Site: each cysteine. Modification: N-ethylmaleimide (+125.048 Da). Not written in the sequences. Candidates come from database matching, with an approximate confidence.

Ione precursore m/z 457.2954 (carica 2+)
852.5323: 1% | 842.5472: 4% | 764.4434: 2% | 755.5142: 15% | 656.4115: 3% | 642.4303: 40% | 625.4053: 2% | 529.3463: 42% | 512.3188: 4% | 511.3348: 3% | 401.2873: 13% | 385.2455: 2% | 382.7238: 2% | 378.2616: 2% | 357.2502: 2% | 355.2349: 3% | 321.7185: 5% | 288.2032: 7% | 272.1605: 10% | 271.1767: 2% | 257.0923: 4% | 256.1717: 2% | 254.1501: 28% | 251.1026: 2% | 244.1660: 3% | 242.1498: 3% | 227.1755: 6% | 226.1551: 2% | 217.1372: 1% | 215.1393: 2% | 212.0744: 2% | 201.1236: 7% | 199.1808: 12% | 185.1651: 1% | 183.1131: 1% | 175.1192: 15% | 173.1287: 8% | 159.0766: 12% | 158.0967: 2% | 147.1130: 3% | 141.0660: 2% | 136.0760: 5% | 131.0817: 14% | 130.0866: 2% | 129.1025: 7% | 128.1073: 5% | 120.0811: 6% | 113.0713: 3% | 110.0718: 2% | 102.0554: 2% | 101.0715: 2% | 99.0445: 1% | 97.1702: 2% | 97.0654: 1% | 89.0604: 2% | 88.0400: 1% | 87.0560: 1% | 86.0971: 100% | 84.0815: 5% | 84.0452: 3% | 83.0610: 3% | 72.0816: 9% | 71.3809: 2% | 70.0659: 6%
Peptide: ASLLQLLR 0.99
Modified residues: none; Elemental formula: C41H76N12O11; Protein match: Carboxypeptidase D (svr, P42787); Precursor neutral mass: 912.576 Da; Order taken from the database: none
Annotation:
84.05 → imm Q-NH3
86.10 → imm L/I
101.07 → imm Q
131.08 → a(2)
141.07 → b(2)-H2O
159.08 → b(2)
173.13 → internal-SL-CO
175.12 → y(1)
183.11 → internal-SL-H2O
199.18 → internal-LL-CO
201.12 → internal-SL
227.18 → internal-LL
242.15 → internal-LQ
244.17 → a(3)
254.15 → b(3)-H2O
271.18 → y(2)-NH3
272.16 → b(3)
288.20 → y(2)
321.72 → y(5)(2+)
355.23 → internal-LLQ
357.25 → a(4)
378.26 → y(6)(2+)
385.25 → b(4)
401.29 → y(3)
511.33 → y(4)-H2O
512.32 → y(4)-NH3
529.35 → y(4)
625.41 → y(5)-NH3
642.43 → y(5)
755.51 → y(6)
842.55 → y(7)

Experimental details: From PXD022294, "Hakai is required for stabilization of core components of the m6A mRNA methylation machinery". Species: Drosophila melanogaster. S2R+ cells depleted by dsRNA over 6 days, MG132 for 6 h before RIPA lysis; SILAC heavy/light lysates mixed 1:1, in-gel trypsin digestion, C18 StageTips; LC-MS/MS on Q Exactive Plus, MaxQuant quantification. The proteins had been digested by trypsin. Spectra from Q Exactive Plus, fragmentation method HCD.